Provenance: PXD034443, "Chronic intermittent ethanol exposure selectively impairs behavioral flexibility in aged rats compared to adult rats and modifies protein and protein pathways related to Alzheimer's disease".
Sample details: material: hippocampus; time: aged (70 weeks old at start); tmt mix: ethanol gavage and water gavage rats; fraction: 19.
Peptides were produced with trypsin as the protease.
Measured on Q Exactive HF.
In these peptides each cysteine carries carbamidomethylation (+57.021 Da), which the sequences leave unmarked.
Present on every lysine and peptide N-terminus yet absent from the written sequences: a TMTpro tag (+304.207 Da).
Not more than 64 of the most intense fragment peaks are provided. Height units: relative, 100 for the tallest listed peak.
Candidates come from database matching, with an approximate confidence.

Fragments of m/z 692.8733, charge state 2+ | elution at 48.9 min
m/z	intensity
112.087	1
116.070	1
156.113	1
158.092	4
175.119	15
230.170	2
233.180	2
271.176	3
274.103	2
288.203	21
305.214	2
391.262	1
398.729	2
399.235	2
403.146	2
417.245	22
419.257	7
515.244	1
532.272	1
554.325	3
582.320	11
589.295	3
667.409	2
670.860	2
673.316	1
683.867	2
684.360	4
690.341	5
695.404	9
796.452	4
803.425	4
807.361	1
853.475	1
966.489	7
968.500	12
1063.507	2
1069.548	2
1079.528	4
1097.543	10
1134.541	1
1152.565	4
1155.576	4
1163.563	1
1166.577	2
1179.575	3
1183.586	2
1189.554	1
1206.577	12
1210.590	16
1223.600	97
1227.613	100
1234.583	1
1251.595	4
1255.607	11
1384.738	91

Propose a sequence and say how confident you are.
1. NYITGDELR [very high, 99%]

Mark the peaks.
112.087: imm R-NH3; 158.092: y1-NH3; 175.119: y1; 271.176: y2-NH3; 274.103: internal-TGD; 288.203: y2; 305.214: tag ion; 391.262: a1; 399.235: y3-H2O; 403.146: internal-TGDE; 417.245: y3; 419.257: b1; 515.244: y4-NH3; 532.272: y4; 554.325: a2; 582.320: b2; 589.295: y5; 667.409: a3; 673.316: y6-NH3; 683.867: prec-H2O²⁺; 684.360: prec-NH3²⁺; 690.341: y6; 695.404: b3; 796.452: b4; 803.425: y7; 853.475: b5; 966.489: y8; 968.500: b6; 1069.548: a7; 1079.528: b7-H2O; 1097.543: b7; 1384.738: prec